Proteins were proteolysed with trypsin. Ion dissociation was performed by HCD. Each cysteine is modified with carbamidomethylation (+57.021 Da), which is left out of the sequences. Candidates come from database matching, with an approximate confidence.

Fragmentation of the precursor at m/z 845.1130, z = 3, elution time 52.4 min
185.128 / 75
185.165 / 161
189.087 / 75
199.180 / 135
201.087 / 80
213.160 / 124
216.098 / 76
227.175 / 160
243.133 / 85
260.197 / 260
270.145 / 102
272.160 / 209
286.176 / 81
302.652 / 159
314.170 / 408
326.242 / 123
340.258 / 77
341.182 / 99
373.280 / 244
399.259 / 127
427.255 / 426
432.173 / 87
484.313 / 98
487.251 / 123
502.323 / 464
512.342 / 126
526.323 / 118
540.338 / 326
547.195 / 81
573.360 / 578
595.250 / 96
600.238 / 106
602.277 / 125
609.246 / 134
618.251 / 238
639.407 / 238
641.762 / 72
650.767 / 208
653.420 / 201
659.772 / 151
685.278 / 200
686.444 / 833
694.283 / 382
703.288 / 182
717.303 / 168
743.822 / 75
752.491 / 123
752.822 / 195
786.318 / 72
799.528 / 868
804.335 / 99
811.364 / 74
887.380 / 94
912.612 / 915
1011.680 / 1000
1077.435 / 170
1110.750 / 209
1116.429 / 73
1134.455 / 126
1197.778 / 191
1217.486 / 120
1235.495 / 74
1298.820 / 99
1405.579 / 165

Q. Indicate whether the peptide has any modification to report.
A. No, none to report.

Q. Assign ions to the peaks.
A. y2 +LK = 260.197 | y3 +L = 373.280 | y4 +E = 502.323 | y5 +A = 573.360 | y6 +I = 686.444 | y7 +L = 799.528 | y8 +I = 912.612 | y9 +V = 1011.680 | y10 +V = 1110.750 | y11 +S = 1197.778 | y12 +T = 1298.820 | b3 +VAT = 272.160 | b5 +SQ = 487.251 | b6 +D = 602.277 | b7 +D = 717.303 | b8 +S = 804.335 | b11 +TGD = 1077.435 | b12 +G = 1134.455 | b13 +T = 1235.495 | y4-H2O = 484.313 | b4-H2O = 341.182 | b9-H2O = 887.380 | b13-H2O = 1217.486 | b15-H2O = 1405.579 | internal IA = 185.128 | internal VI-CO = 185.165 | internal TS = 189.087 | internal IL-CO = 199.180 | internal AE = 201.087 | internal VI = 213.160 | internal SQ = 216.098 | internal IL = 227.175 | internal EL = 243.133 | internal SVV = 286.176 | internal IAE = 314.170 | internal VIL = 326.242 | internal ILI = 340.258 | internal SVVI = 399.259 | internal LIAE = 427.255 | internal TSQD = 432.173

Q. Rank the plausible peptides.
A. VATSQDDSTGDGTTSVVILIAELLK [0.99]

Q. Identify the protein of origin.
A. T complex protein 1 subunit zeta (EmuJ_000140900, A0A077RCZ4), residues 80 to 104.

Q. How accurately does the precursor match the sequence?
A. Using the theoretical m/z of 845.1130, one obtains an error of +0.1 ppm.

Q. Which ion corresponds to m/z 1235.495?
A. m/z: 1235.495 | Ion: b13 | Description: the first 13 residues (VATSQDDSTGDGT), charge 1+

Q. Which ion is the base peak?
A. The ion y9 accounts for m/z 1011.680: the last 9 residues (VILIAELLK), charge 1+.